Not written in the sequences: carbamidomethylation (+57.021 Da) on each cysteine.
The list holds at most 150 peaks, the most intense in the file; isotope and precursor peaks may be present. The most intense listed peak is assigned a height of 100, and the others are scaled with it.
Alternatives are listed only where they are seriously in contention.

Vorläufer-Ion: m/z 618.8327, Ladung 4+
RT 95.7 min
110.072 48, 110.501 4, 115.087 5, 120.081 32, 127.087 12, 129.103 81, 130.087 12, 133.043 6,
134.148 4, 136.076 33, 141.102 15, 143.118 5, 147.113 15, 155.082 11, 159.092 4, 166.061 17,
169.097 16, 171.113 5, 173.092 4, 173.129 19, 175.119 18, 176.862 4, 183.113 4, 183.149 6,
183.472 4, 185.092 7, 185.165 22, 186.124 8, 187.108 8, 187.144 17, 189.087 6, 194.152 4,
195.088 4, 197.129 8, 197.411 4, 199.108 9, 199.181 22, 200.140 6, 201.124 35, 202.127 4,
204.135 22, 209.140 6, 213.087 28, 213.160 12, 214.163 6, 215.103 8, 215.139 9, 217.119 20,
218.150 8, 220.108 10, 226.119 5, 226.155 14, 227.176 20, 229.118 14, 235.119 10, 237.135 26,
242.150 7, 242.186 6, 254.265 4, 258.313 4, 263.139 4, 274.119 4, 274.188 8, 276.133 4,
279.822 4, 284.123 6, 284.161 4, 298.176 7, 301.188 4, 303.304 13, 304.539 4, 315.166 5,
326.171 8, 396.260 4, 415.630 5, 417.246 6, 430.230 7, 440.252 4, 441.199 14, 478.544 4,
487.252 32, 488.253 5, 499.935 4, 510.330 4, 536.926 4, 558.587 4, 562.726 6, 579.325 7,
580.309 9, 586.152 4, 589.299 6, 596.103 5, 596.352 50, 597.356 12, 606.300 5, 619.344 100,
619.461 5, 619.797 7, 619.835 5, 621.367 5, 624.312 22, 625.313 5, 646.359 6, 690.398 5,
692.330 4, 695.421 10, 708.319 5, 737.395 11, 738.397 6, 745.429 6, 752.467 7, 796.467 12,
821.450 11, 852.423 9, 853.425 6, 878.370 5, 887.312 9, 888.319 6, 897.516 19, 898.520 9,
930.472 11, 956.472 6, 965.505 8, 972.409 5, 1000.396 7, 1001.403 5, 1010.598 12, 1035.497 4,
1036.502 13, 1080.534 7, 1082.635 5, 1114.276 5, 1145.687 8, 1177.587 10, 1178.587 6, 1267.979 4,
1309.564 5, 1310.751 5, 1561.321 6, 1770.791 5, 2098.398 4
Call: VDIKGPKLDIDTPDIDIHGPEGK
Confidence: confident, 99%
Lower-ranked matches: nothing close
Chemical formula: C109H178N28O37 | Calculated mass: 2471.2908 Da | Precursor mass error: +4.4 ppm | Bond coverage: 11 of 22 | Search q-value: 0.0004 | Protein: AHNAK nucleoprotein (Ahnak, E9Q616) | Location: 4331-4353 | Observed mass: 2471.302 Da | Order not shown by the fragments: V1-D2, I3-T12, P20-E21
Fragment annotation:
129.103 → y1-H2O
110.072 → immonium H
487.252 → y5
624.312 → y6
204.135 → y2
147.113 → y1
130.087 → y1-NH3
737.395 → y7
1177.587 → y11
852.423 → y8
187.108 → a2
186.124 → y2-H2O
215.103 → b2
965.505 → y9
430.230 → y4
1080.534 → y10
853.425 → y8 isotope
1178.587 → y11 isotope
589.299 → y11^2
738.397 → y7 isotope
606.300 → y6-H2O
488.253 → y5 isotope
315.166 → y3-H2O
625.313 → y6 isotope

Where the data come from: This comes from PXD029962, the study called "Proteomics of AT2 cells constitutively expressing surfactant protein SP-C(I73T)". Organism: Mus musculus. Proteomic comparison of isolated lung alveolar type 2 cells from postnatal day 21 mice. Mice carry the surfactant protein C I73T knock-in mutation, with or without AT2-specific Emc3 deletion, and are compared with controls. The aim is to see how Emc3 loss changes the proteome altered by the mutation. Conditions of this sample: strain: C57BL/6J; material: isolated lung alveolar type 2 cells; genotype: wild type (WT/CreERT). Digestion of the proteins employed trypsin. Spectra from Q Exactive HF, fragmentation method HCD.